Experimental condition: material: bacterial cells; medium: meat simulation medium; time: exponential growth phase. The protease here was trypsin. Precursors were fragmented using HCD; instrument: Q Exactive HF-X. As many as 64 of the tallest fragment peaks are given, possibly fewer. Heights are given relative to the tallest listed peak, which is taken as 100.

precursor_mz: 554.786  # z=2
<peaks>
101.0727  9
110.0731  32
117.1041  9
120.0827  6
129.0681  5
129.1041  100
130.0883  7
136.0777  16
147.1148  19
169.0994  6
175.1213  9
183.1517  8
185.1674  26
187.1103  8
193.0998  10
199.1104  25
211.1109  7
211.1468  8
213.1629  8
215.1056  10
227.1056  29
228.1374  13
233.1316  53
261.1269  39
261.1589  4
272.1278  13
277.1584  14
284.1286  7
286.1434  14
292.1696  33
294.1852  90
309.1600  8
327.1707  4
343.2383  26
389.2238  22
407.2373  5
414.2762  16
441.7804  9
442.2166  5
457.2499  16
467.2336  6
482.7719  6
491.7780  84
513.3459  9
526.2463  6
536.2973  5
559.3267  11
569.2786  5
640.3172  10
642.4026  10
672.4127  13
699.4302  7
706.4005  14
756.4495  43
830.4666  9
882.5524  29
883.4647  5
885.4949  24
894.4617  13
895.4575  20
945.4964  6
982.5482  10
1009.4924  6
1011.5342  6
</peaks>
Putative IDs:
#1 VDGMGTM[+15.9949]ILR, more likely than not, 75%
Peak assignments: 175.1213 y1, 706.4005 y6, 894.4617 y8, 1009.4924 y9, 215.1056 b2, 272.1278 b3, 642.4026 y6-CH4SO, 830.4666 y8-CH4SO, 945.4964 y9-CH4SO, 187.1103 a2